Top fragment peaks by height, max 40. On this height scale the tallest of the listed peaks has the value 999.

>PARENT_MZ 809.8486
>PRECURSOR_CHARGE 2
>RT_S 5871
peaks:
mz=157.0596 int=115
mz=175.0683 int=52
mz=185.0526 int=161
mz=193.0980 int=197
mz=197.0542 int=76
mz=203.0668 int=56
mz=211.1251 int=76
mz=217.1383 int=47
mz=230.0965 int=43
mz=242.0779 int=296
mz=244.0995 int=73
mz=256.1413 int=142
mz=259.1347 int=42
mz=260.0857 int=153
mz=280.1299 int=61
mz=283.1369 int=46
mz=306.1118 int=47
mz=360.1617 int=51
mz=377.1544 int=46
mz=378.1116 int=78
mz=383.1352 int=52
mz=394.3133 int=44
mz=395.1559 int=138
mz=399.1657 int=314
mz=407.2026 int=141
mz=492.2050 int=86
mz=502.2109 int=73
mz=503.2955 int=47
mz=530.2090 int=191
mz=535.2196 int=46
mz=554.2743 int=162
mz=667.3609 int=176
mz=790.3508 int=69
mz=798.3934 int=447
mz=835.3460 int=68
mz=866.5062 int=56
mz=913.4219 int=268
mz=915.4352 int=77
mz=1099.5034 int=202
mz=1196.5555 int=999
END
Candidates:
1) DSGYPWDMIFMTR: 99%
Modified residues: none; Molecular formula: C73H103N17O21S2; Error: -8.0 ppm; Explained intensity: 66%; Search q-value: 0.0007; Protein's organism: Rattus norvegicus
Marked peaks:
407.20: y3
554.27: y4
667.36: y5
798.39: y6
913.42: y7
1099.50: y8
1196.56: y9
203.07: b2
260.09: b3
185.05: b2-H2O
242.08: b3-H2O
175.07: a2
399.17: internal PWD
530.21: internal PWDM

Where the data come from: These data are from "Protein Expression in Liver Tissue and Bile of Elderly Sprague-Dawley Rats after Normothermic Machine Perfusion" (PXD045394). Source species: Rattus norvegicus. The sample: strain: Sprague-Dawley; material: liver tissue. Digestion of the proteins employed trypsin. Spectra from impact II.